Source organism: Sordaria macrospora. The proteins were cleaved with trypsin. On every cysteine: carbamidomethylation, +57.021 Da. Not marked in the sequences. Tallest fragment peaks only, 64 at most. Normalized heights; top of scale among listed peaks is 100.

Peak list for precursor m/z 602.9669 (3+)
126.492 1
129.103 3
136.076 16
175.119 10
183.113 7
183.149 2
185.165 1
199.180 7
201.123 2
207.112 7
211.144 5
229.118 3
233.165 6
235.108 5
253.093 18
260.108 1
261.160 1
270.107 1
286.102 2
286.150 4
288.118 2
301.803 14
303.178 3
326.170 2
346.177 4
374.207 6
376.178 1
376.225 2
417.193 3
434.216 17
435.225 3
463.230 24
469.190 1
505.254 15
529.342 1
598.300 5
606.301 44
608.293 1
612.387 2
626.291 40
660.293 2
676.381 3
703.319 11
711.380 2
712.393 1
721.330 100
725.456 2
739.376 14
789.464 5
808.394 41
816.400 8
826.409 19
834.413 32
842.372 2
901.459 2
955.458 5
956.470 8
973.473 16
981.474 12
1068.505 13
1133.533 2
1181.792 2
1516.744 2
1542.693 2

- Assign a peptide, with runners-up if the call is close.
  HDPLYLSFIDTAMQR [secure]

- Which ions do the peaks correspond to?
  136.08 = imm Y | 175.12 = y1 | 183.11 = internal LS-H2O | 183.15 = internal PL-CO | 201.12 = internal LS | 207.11 = internal SF-CO | 211.14 = internal PL | 229.12 = internal ID | 233.17 = internal FI-CO | 235.11 = internal SF | 253.09 = b2 | 260.11 = internal MQ | 261.16 = internal FI | 270.11 = internal DTA-H2O | 286.15 = y2-NH3 | 288.12 = internal DTA | 303.18 = y2 | 326.17 = internal DPL | 374.21 = internal PLY | 417.19 = y3-NH3 | 434.22 = y3 | 463.23 = b4 | 505.25 = y4 | 598.30 = a5 | 606.30 = y5 | 626.29 = b5 | 703.32 = y6-H2O | 711.38 = a6 | 721.33 = y6 | 739.38 = b6 | 808.39 = b7-H2O | 816.40 = y7-H2O | 826.41 = b7 | 834.41 = y7 | 955.46 = b8-H2O | 973.47 = b8 | 981.47 = y8 | 1068.51 = y9